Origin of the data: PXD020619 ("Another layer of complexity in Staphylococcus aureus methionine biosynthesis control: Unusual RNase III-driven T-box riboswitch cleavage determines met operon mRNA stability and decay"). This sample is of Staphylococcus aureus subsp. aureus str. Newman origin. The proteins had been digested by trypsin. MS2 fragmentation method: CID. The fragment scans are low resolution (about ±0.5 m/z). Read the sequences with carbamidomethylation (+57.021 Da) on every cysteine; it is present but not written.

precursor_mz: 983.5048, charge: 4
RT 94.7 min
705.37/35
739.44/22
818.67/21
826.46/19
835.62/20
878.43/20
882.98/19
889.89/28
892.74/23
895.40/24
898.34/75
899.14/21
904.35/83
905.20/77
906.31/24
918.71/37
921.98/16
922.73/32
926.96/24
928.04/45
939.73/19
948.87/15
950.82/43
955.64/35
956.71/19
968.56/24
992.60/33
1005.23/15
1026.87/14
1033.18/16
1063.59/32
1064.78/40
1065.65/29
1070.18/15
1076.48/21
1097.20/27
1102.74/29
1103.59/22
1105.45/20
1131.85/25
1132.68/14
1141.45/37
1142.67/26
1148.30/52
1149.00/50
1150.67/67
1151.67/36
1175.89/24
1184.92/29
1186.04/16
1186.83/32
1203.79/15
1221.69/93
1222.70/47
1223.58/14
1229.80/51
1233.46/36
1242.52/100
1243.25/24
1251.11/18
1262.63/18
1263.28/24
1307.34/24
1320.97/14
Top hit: EVFIHLTDKSETIRPELSNASDKVASASSLSQDEVK - 99%
Modified residues: none
Chemical formula: C168H276N46O62
Mass error: +1.1 ppm
Share of listed intensity explained: 43%
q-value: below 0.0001
Protein match: HTH-type transcriptional regulator MgrA (mgrA, P0C1S0)
Organism: Staphylococcus aureus
Measured neutral mass: 3929.990 Da
Matched peaks: 705.37 = y6; 992.60 = y9; 1063.59 = y10; 1150.67 = y11; 1221.69 = y12; 918.71 = y18^2+; 1131.85 = y22^2+; 739.44 = b6; 955.64 = b8; 835.62 = b14^2+; 1005.23 = b17^2+; 1141.45 = b20^2+; 1184.92 = b21^2+; 1242.52 = b22^2+; 904.35 = b24^3+; 928.04 = b25^3+; 1148.30 = b32^3+ or y32^3+; 956.71 = b8 M+1; 1151.67 = y11 M+1; 1222.70 = y12 M+1